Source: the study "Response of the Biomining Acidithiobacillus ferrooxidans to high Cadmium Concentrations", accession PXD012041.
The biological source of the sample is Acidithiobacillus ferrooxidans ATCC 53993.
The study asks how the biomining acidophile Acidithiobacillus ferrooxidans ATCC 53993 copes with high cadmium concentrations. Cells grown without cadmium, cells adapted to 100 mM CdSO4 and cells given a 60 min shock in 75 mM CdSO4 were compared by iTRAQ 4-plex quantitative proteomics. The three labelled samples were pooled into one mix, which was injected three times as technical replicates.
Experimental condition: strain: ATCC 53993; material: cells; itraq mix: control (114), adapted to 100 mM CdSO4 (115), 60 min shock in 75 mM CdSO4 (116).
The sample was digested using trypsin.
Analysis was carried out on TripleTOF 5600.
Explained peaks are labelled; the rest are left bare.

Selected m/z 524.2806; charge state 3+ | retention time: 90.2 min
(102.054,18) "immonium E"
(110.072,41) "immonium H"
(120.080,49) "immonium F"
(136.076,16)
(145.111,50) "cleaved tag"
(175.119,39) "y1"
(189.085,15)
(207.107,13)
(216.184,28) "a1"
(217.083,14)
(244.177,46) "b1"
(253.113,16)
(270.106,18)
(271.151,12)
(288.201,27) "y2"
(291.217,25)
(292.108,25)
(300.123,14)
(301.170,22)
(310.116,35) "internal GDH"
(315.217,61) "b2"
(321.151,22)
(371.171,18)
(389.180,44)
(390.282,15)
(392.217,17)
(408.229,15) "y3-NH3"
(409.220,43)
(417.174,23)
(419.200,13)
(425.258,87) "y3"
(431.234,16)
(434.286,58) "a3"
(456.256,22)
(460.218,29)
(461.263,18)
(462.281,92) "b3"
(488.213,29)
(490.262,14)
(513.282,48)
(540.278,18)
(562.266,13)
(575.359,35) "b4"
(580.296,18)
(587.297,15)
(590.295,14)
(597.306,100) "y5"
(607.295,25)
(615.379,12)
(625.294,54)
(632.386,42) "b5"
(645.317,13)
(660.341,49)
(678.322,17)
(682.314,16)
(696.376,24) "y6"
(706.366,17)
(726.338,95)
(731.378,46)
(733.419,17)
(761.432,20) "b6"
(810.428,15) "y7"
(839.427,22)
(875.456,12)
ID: [+144.1021]-VAFLGENVGDHLR
Posterior probability: 99%
Precursor mass error: -11.8 ppm | Measured neutral mass: 1569.820 Da | Residues the ladder does not order: G9-D10